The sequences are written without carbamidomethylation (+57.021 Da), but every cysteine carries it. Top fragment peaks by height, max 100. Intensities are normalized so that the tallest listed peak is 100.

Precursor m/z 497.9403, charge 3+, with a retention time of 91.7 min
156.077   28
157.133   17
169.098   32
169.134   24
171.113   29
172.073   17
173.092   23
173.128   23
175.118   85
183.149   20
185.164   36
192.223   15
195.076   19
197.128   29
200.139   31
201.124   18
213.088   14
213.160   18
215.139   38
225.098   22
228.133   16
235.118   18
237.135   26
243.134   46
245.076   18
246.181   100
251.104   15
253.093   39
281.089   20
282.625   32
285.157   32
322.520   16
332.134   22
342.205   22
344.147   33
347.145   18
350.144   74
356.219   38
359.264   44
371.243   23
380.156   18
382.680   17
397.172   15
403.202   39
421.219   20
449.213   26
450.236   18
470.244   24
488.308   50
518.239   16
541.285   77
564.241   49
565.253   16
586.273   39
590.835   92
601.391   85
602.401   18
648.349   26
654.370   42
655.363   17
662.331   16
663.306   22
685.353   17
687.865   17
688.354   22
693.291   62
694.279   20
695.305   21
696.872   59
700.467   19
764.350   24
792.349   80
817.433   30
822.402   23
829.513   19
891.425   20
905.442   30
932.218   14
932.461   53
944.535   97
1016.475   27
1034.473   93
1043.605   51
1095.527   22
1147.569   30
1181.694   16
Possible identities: {"VPN(+0.98)HVDEVLEIVK": "near certain, 99%"}
Molecular formula: C67H110N16O22
Error: +0.7 ppm
Explained intensity: 40%
Backbone bonds with an ion: 11 of 12
Measured neutral mass: 1490.799 Da
Residues the ladder does not order: V12-K13
Peak labels: 169.134 is a2, 197.128 is b2, 246.181 is y2, 342.205 is internal EVL, 344.147 is internal VDE, 350.144 is internal PN(+0.98)H, 356.219 is internal LEI, 359.264 is y3, 421.219 is a4, 449.213 is b4, 488.308 is y4, 564.241 is internal PN(+0.98)HVD, 590.835 is y10++, 601.391 is y5, 648.349 is y11++, 663.306 is b6, 687.865 is y12-H2O++, 688.354 is y12-NH3++, 696.872 is y12++, 700.467 is y6, 792.349 is b7, 829.513 is y7, 891.425 is b8, 944.535 is y8, 1043.605 is y9

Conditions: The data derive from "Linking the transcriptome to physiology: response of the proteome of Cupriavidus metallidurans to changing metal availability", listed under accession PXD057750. Taxonomy: Cupriavidus metallidurans CH34. Experimental condition: medium: Tris-buffered mineral salt medium with sodium gluconate. The protease used was trypsin. For these measurements the instrument was Orbitrap Exploris 480 and fragmentation was done by HCD.